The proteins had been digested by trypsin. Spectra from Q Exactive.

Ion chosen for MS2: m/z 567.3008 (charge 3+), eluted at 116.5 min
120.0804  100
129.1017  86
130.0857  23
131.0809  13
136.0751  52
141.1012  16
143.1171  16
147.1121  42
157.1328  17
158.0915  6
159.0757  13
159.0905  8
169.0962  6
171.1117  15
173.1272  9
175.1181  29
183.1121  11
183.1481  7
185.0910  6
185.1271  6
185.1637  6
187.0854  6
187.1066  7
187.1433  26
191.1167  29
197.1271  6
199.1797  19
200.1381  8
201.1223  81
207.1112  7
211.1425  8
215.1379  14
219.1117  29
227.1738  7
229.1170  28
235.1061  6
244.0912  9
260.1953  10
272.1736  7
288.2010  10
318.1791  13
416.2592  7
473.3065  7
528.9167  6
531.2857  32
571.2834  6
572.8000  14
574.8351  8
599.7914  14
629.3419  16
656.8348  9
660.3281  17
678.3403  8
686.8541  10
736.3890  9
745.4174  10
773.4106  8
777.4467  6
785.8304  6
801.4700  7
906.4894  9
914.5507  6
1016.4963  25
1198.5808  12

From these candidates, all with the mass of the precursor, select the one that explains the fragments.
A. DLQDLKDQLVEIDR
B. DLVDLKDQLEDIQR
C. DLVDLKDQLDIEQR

Option: B; peptide: DLVDLKDQLEDIQR. b and y ions matched in the spectrum: 3 for A, 11 for B and 9 for C.

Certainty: firm, 99%
Peak annotations:
y1 +R 175.1181
y3 +IQ 416.2592
y4 +D 531.2857
y5 +E 660.3281
y6 +L 773.4106
y8 +DQ 1016.4963
y9++ +K 572.8000
y10++ +L 629.3419
y11++ +D 686.8541
y12++ +V 736.3890
b2 +DL 229.1170
y1-NH3 158.0915
y11-NH3++ 678.3403
a2 201.1223